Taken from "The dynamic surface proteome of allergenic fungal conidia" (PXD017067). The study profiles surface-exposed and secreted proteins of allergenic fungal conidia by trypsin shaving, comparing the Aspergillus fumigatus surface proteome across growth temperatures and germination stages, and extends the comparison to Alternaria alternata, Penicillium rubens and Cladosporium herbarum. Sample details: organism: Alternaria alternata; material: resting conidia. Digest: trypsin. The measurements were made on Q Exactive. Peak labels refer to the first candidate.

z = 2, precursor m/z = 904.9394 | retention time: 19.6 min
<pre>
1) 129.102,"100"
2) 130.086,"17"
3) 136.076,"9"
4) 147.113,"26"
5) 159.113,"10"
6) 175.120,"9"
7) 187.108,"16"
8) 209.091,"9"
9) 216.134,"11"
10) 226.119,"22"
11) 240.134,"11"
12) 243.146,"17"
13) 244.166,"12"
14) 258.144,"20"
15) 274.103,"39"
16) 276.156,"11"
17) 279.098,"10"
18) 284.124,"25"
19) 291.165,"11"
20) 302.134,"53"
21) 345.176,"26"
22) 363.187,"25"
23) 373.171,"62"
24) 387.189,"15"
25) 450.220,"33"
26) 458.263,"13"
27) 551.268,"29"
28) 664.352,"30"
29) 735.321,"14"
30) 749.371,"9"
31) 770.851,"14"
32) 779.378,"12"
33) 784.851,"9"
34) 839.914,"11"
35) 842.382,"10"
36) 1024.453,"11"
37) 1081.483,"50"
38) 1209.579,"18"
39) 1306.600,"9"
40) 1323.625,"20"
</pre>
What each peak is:
147.113	y1
276.156	y2
363.187	y3
450.220	y4
551.268	y5
664.352	y6
779.378	y7
1024.453	y9
1081.483	y10
1209.579	y11
1323.625	y12
187.108	b2
302.134	b3
373.171	b4
129.102	y1-H2O
130.086	y1-NH3
258.144	y2-H2O
345.176	y3-H2O
1306.600	y12-NH3
284.124	b3-H2O
159.113	a2
243.146	NK internal
274.103	SDA internal
387.189	SDAI internal
Rank 1: VSDAINKGNMDLTSSEK
Match confidence: 0.99
Alternative assignments: n/a
PTMs: none | Chemical formula: C73H125N21O30S | Error: +1.1 ppm | Bonds covered: 14 of 16